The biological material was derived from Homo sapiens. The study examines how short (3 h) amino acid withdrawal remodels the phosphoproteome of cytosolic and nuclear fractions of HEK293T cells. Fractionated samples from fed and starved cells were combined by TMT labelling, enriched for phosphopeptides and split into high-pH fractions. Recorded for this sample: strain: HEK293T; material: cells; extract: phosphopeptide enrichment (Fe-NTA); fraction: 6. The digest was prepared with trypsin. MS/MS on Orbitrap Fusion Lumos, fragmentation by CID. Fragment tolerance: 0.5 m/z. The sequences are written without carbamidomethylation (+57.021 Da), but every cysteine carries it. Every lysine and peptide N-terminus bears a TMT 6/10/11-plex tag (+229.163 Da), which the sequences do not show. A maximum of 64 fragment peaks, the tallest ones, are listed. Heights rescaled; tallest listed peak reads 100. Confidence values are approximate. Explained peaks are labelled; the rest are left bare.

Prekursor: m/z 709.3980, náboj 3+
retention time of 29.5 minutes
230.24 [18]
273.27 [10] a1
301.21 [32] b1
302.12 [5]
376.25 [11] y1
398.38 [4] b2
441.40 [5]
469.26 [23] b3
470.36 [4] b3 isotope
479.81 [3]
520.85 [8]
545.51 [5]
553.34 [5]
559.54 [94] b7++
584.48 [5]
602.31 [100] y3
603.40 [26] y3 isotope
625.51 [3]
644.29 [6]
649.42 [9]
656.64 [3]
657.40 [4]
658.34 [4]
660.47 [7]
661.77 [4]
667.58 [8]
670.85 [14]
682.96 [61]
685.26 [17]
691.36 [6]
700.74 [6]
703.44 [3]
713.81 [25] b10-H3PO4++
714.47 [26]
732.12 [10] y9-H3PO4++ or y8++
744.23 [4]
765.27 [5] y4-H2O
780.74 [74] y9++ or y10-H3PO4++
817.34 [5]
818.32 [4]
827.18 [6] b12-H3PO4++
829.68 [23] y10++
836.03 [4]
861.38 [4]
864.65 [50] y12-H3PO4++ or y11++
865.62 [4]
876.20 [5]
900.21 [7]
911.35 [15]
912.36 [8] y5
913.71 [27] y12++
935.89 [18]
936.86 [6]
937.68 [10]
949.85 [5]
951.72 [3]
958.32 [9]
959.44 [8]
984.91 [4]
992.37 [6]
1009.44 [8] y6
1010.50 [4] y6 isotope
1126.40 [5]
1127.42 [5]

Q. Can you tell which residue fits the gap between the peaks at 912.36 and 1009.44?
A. For a gap of 97.08, the match is proline (P), with residue mass 97.05.

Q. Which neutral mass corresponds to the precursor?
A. The value is 2125.172 Da, the product of (m/z − 1.00728) and 3.

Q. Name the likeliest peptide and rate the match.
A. APAPPPKPET(ph)PEK
Confidence in the match: 99%

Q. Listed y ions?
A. y1, y3, y5, y6, y10 and y12.

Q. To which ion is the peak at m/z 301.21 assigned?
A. The ion observed at m/z 301.21 is b1. It represents the first residue (A), charge 1+.

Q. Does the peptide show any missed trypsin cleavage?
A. Zero missed sites.

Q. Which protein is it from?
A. Proline-rich protein 12 (PRR12, Q9ULL5), residues 1696 to 1708.